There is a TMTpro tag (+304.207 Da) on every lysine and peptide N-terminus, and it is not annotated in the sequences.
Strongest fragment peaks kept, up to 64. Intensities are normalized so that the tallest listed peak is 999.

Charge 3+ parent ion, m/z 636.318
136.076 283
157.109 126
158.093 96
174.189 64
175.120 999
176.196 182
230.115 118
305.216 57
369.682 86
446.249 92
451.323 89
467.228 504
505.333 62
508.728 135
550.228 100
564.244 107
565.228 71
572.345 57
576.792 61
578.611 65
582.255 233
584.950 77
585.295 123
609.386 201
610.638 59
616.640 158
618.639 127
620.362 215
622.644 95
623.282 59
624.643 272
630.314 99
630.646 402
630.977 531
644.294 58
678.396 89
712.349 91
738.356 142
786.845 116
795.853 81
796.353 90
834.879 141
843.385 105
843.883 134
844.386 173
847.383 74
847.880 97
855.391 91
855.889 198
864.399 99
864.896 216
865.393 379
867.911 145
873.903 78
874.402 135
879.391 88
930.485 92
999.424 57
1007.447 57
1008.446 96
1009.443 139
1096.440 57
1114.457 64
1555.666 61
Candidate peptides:
1. SIDRDYDRDYER - almost certain
Elemental formula: C74[13C]7H124N22[15N]2O29
Bond coverage: 7 of 11
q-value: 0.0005
Protein: Tight junction protein 2 (Tjp2, Q9Z0U1)
Species: Mus musculus
Measured neutral mass: 1905.932 Da
Peak identities:
136.076 283 immonium Y
157.109 126 y1-H2O
158.093 96 y1-NH3
174.189 64 ?
175.120 999 y1
176.196 182 ?
230.115 118 ?
305.216 57 cleaved tag
369.682 86 y5²⁺
446.249 92 b5²⁺
451.323 89 ?
467.228 504 y3
505.333 62 b2
508.728 135 y7²⁺
550.228 100 int(DRDY)
564.244 107 y4-H2O
565.228 71 y4-NH3
572.345 57 ?
576.792 61 ?
578.611 65 ?
582.255 233 y4
584.950 77 ?
585.295 123 b7²⁺
609.386 201 ?
610.638 59 ?
616.640 158 ?
618.639 127 ?
620.362 215 b3
622.644 95 ?
623.282 59 ?
624.643 272 ?
630.314 99 precursor-H2O³⁺
630.646 402 precursor-NH3³⁺
630.977 531 precursor-NH3³⁺ isotope
644.294 58 y9²⁺
678.396 89 ?
712.349 91 b9-NH3²⁺
738.356 142 y5
786.845 116 ?
795.853 81 ?
796.353 90 ?
834.879 141 ?
843.385 105 ?
843.883 134 ?
844.386 173 ?
847.383 74 ?
847.880 97 ?
855.391 91 ?
855.889 198 ?
864.399 99 ?
864.896 216 ?
865.393 379 ?
867.911 145 ?
873.903 78 ?
874.402 135 ?
879.391 88 ?
930.485 92 ?
999.424 57 y7-NH3
1007.447 57 ?
1008.446 96 ?
1009.443 139 ?
1096.440 57 ?
1114.457 64 y8-NH3
1555.666 61 ?

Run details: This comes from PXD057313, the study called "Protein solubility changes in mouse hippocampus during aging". Sample: Mus musculus. Sample details: run type: fraction series; material: hippocampus; fraction: 20. Protease for the digest: trypsin. Fragmentation was carried out by HCD, with Orbitrap Exploris 480 as the instrument.